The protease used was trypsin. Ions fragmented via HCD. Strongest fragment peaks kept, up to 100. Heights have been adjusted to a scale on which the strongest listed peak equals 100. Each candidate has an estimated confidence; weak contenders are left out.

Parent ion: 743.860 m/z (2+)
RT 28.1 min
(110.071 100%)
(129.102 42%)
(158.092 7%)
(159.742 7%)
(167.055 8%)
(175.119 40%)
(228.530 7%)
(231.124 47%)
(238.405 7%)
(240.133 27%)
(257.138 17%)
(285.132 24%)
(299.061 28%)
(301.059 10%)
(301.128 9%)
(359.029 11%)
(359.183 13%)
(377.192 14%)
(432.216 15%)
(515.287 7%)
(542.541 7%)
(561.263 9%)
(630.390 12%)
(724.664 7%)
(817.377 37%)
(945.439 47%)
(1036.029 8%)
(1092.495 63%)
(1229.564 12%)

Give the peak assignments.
{"175.119": "y1 +R", "432.216": "y3 +QE", "561.263": "y4 +E", "817.377": "y6 +QQ", "945.439": "y7 +Q", "1092.495": "y8 +F", "1229.564": "y9 +H", "158.092": "y1-NH3", "240.133": "b2-H2O", "377.192": "b3-H2O", "257.138": "int HF-CO", "285.132": "int HF", "110.071": "H immonium"}

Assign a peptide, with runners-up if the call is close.
EKHFQQQEQER 99%

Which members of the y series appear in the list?
y1, y3, y4, y6, y7, y8 and y9.

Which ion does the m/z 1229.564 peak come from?
That peak, m/z 1229.564, is y9: the last 9 residues (HFQQQEQER), charge 1+.

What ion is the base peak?
m/z 110.071 is H immonium: the immonium ion of histidine.

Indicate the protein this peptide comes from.
MAP7 domain-containing protein 1 (MAP7D1, Q3KQU3), residues 695 to 705.